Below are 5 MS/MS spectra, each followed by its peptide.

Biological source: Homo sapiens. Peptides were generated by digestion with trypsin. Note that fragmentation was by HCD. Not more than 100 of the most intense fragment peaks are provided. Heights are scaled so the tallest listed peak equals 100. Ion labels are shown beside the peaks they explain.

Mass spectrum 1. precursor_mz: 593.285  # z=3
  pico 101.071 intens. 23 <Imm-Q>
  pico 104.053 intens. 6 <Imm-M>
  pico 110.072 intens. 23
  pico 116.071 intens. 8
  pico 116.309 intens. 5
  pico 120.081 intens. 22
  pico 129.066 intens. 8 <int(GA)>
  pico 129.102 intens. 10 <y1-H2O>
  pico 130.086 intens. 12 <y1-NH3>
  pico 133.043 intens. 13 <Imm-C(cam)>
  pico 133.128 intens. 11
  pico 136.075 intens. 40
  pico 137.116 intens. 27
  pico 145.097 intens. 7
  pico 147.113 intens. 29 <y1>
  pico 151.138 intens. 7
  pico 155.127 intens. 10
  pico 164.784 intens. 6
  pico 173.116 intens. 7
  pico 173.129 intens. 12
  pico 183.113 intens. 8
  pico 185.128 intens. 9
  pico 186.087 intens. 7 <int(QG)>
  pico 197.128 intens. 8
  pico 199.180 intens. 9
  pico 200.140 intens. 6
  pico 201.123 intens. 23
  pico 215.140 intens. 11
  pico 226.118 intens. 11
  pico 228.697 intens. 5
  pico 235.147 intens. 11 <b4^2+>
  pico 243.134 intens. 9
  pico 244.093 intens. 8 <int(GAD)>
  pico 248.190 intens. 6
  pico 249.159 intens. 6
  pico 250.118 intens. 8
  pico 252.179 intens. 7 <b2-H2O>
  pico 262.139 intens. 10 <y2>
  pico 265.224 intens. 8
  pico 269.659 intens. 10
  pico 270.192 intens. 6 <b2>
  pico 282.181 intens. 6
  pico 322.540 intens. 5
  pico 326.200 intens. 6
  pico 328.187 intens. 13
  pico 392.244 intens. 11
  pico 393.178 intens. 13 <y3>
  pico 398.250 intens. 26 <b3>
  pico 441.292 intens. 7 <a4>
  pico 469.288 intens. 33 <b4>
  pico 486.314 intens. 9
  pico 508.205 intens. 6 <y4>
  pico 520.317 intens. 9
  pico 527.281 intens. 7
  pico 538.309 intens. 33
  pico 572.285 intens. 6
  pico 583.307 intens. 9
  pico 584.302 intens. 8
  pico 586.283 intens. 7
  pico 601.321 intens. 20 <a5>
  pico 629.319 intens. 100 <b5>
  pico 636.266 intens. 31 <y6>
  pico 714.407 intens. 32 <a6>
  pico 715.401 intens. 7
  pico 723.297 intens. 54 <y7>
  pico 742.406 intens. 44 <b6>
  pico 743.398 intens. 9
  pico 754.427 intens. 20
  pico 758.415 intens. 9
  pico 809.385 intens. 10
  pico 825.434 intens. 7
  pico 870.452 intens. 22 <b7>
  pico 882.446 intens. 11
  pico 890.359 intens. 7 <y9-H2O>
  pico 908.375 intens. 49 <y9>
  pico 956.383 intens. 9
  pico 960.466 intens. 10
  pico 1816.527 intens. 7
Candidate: RLQAC[+57.0215]LQGQSGADMDK - confident
PTMs: carbamidomethylation on C5
Share of listed intensity explained: 52%

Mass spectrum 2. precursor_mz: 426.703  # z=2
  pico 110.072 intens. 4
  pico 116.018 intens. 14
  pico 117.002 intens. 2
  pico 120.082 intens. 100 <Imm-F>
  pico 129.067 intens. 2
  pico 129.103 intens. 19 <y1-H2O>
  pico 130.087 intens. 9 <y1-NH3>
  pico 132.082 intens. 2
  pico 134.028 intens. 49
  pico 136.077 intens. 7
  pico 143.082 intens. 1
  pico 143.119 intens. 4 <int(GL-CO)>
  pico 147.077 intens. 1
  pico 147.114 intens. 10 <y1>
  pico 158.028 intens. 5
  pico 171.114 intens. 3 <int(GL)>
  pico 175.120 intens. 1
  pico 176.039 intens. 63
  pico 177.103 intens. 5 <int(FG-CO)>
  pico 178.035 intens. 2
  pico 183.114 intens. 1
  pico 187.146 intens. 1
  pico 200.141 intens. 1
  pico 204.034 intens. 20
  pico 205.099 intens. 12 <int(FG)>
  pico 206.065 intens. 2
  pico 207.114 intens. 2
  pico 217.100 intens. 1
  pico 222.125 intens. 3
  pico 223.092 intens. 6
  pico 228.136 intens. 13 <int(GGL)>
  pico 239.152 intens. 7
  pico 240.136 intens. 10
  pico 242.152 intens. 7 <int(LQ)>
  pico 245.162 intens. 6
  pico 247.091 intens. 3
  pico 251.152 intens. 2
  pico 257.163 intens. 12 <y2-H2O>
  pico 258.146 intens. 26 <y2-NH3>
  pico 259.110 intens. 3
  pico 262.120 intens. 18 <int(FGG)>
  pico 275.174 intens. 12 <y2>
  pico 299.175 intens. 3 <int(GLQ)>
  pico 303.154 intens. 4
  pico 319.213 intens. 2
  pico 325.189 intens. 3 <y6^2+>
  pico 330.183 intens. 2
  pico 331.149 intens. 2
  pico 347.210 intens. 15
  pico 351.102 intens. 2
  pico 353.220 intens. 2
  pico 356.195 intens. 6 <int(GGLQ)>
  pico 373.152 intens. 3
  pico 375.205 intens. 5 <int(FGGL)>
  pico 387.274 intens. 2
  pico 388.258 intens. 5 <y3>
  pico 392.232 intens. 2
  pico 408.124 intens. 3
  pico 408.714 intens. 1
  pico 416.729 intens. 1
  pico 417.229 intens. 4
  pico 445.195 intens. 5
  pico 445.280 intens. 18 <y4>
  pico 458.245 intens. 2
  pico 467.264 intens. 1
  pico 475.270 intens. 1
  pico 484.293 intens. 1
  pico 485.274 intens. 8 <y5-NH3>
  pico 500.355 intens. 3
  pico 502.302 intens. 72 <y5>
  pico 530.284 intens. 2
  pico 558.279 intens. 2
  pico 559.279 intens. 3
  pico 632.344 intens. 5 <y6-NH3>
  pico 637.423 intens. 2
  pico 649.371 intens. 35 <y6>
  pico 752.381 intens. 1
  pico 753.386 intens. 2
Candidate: [+43.0058]-C[+57.0215]FGGLQK - fairly confident
PTMs: carbamylation on the N-terminus and carbamidomethylation on C1
Share of listed intensity explained: 58%
Taxon: Homo sapiens

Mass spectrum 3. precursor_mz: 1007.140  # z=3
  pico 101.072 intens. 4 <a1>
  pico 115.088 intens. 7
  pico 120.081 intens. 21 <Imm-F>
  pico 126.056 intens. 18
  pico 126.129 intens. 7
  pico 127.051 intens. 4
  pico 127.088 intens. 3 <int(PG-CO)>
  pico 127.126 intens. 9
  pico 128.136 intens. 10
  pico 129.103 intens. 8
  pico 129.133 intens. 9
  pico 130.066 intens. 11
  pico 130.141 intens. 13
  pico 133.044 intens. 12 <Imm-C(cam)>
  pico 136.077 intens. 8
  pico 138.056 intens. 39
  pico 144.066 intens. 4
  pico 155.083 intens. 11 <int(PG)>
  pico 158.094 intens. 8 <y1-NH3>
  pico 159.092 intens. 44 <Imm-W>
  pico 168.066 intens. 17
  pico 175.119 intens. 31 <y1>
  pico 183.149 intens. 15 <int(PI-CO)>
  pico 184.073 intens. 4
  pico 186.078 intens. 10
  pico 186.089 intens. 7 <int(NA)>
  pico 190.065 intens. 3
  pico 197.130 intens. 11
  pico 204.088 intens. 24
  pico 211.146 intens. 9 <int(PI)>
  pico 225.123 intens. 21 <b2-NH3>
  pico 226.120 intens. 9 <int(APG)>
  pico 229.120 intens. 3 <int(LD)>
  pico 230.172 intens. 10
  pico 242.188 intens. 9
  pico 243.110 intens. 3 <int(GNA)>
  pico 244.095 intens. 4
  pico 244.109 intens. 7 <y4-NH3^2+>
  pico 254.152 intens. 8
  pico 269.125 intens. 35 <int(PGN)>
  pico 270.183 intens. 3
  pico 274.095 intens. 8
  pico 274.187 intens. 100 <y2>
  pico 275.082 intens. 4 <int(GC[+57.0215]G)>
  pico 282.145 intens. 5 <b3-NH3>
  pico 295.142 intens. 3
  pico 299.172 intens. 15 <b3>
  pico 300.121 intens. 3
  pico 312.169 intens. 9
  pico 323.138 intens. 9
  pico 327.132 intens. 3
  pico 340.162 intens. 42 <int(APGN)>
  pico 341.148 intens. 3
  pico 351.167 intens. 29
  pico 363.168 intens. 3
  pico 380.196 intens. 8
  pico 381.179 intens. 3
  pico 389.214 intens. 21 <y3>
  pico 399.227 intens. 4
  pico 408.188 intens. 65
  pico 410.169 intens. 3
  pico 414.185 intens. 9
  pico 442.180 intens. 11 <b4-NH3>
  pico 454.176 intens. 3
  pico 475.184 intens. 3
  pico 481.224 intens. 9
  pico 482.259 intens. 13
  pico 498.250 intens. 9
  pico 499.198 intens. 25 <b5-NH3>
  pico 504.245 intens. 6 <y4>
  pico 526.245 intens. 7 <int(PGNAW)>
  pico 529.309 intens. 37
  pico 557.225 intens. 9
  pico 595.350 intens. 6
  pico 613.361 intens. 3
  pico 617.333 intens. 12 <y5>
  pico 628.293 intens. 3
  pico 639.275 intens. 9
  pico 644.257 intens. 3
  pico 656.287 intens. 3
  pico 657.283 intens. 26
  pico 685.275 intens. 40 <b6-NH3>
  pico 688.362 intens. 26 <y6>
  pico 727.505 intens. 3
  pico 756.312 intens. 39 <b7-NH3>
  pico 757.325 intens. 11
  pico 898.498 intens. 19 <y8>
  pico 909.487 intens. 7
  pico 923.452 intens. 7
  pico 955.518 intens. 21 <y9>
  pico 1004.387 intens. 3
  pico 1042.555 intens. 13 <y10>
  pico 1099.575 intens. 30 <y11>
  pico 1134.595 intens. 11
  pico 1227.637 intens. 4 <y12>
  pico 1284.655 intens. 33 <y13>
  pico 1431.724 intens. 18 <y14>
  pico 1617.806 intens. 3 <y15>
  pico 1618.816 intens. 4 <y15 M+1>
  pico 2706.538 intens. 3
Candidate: QLGC[+57.0215]GWAMSAPGNAWFGQGSGPIALDDVR as its M+1 isotope - fairly confident
PTMs: carbamidomethylation on C4
Share of listed intensity explained: 55%
Taxon: Homo sapiens

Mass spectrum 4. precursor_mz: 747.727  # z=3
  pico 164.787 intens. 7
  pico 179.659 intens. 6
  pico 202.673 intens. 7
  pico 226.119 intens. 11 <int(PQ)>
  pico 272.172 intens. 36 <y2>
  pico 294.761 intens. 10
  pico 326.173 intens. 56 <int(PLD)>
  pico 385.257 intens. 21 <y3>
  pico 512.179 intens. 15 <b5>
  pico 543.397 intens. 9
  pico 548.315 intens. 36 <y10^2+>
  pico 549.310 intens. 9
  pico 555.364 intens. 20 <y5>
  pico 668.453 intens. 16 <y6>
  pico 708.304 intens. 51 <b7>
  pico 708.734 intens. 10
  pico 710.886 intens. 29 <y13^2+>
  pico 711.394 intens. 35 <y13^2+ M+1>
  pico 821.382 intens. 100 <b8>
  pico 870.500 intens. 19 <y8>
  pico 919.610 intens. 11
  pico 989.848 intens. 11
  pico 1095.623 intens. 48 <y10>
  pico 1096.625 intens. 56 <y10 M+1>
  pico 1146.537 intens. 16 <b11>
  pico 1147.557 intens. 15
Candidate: HSDDGPVLPLDPQSDLGIIPR - fairly confident
PTMs: none
Share of listed intensity explained: 86%
Taxon: Homo sapiens

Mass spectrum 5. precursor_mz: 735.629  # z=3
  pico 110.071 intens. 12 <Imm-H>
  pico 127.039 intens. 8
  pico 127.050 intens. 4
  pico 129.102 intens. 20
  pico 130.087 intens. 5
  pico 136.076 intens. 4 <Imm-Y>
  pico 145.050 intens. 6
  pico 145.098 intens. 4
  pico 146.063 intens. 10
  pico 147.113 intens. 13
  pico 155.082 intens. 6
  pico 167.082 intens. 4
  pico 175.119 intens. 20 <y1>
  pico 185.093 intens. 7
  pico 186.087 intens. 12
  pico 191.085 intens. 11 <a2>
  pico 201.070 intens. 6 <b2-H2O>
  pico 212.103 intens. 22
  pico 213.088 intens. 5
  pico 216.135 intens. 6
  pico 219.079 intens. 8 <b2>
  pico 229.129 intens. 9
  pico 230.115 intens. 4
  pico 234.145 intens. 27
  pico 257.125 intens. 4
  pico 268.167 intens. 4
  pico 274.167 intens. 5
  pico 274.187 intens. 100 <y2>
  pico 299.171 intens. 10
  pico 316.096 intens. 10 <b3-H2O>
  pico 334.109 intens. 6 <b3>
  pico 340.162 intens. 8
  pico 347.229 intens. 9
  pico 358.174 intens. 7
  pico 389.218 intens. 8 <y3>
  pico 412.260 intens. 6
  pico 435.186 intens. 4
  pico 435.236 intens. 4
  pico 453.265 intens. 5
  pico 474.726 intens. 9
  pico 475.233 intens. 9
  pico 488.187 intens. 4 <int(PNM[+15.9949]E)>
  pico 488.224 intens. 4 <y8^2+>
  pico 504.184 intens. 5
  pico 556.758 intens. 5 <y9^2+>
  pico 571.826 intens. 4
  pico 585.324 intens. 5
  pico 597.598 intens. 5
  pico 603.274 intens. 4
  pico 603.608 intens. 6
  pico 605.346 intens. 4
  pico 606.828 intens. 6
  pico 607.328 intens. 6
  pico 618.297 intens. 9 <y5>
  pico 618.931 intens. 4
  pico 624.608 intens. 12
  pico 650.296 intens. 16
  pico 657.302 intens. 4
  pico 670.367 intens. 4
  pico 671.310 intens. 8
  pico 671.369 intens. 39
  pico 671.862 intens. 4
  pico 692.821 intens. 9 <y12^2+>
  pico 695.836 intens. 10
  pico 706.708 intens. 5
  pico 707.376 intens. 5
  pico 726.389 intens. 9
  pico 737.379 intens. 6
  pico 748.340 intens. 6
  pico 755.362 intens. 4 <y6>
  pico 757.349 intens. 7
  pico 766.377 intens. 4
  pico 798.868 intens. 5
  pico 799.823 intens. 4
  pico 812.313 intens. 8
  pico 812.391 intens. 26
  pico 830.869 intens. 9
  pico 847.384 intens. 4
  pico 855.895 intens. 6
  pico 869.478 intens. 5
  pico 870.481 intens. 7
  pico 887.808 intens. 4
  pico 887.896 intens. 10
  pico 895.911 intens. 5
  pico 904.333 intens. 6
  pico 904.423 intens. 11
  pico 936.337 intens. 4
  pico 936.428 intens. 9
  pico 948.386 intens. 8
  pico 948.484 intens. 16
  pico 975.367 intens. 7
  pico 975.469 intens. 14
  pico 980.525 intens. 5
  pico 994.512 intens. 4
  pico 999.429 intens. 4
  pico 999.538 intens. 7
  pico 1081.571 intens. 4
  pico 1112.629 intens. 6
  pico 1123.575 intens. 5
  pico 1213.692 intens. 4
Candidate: MSDPNM[+15.9949]EANSHYGHNDDVR - fairly confident
PTMs: oxidation on M6
Share of listed intensity explained: 25%
Taxon: Homo sapiens